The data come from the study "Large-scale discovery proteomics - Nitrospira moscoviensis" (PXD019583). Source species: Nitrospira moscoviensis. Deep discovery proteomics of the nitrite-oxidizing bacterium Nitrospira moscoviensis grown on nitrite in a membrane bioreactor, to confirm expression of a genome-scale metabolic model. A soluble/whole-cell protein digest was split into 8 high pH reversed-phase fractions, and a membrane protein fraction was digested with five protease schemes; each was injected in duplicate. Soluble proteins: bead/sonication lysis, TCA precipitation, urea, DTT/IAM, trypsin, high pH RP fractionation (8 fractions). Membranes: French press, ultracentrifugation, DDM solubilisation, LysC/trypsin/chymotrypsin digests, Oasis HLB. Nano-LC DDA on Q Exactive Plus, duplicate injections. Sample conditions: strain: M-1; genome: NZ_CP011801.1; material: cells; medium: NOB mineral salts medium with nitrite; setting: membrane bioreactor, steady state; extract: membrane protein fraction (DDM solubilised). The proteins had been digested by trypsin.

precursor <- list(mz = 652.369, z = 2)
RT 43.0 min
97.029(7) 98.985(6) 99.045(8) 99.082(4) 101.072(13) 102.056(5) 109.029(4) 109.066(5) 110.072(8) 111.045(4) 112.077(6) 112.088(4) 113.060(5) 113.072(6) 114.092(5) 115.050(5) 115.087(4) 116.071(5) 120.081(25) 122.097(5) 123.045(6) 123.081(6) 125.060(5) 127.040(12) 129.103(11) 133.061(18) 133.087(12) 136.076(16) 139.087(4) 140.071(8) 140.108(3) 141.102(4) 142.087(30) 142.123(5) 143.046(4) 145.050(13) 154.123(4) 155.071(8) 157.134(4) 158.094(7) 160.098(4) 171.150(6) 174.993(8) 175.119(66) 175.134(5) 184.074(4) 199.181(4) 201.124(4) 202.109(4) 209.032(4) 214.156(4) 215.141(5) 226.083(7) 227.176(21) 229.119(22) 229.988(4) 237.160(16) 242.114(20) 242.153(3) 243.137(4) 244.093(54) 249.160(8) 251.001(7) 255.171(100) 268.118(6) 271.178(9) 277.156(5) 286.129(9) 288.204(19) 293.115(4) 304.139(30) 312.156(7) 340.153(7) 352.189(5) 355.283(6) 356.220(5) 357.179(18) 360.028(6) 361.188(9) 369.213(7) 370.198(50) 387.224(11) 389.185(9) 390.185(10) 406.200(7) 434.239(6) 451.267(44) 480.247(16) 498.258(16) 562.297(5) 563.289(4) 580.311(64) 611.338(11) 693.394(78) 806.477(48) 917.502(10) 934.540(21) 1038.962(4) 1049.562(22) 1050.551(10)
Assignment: [+27.9949]-LLDQLIEYLR
ID confidence: probable, 90%
PTMs: formylation on the N-terminus; Intensity explained: 64%; Backbone bonds with an ion: 9 of 9; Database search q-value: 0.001; Protein's organism: Nitrospira moscoviensis; Observed mass: 1302.723 Da
Ions assigned: imm(Q) (101.072) | imm(E) (102.056) | imm(R-17) (112.088) | a1 (114.092) | imm(Y) (136.076) | b1 (142.087) | y1-17 (158.094) | y1 (175.119) | int. LD-28 (201.124) | a2 (227.176) | int. LD (229.119) | b2-18 (237.160) | int. DQ (244.093) | int. YL-28 (249.160) | b2 (255.171) | y2-17 (271.178) | int. YL (277.156) | y2 (288.204) | int. EY (293.115) | b3-18 (352.189) | int. LIE (356.220) | int. LDQ (357.179) | b3 (370.198) | int. IEY (406.200) | y3-17 (434.239) | y3 (451.267) | b4-18 (480.247) | b4 (498.258) | y4-18 (562.297) | y4-17 (563.289) | y4 (580.311) | b5 (611.338) | y5 (693.394) | y6 (806.477) | y7 (934.540) | y8 (1049.562)